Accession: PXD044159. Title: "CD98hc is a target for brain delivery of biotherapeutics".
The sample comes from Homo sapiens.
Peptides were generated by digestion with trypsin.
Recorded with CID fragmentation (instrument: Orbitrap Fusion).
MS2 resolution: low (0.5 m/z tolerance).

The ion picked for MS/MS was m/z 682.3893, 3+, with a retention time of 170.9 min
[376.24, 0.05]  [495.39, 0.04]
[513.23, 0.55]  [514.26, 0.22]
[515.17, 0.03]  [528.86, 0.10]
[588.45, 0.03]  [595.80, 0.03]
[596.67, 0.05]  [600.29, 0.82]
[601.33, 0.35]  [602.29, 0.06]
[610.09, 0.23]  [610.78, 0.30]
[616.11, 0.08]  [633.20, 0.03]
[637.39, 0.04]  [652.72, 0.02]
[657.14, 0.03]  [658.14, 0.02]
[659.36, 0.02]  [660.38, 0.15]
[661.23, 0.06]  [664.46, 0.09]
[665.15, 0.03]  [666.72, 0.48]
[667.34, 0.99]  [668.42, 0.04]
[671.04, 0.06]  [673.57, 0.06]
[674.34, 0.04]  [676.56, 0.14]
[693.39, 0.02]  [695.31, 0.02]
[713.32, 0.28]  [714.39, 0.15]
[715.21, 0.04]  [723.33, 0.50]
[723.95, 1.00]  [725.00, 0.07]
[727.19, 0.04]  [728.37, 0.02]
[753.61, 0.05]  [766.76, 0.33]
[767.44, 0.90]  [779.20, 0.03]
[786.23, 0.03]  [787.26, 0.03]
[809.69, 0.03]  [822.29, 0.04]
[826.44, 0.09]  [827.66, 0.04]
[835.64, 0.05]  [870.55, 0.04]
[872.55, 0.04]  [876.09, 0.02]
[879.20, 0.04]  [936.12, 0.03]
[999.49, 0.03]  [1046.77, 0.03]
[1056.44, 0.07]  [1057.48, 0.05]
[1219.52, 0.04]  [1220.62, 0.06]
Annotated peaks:
m/z 513.23: y4
m/z 600.29: y5 +S
m/z 713.32: y6 +L
m/z 826.44: y7 +L
m/z 588.45: y10 2+ +EGY
m/z 693.39: y12 2+ +PL
m/z 660.38: b4
m/z 870.55: b6 +PL
m/z 999.49: b7 +E
m/z 1056.44: b8 +G
m/z 528.86: b8 2+
m/z 1219.52: b9 +Y
m/z 610.78: b9 2+
m/z 667.34: b10 2+ +L
m/z 723.33: b11 2+ +L
m/z 766.76: b12 2+ +S
m/z 695.31: y6-H2O
m/z 676.56: precursor-H2O 3+
m/z 514.26: y4 isotope
m/z 601.33: y5 isotope
m/z 661.23: b4 isotope
m/z 714.39: y6 isotope
m/z 1057.48: b8 isotope
Putative IDs:
1) [TMT6plex]-TTDIPLEGYLLSPIQR (confidence 0.99)
Mods: a TMT 6/10/11-plex tag on the N-terminus
Chemical formula: C90[13C]4H154N21[15N]O28
Monoisotopic mass: 2044.1407 Da
Precursor error: +2.6 ppm
Intensity explained: 57%
Order not shown by the fragments: T1-I4, P5-L6, P13-R16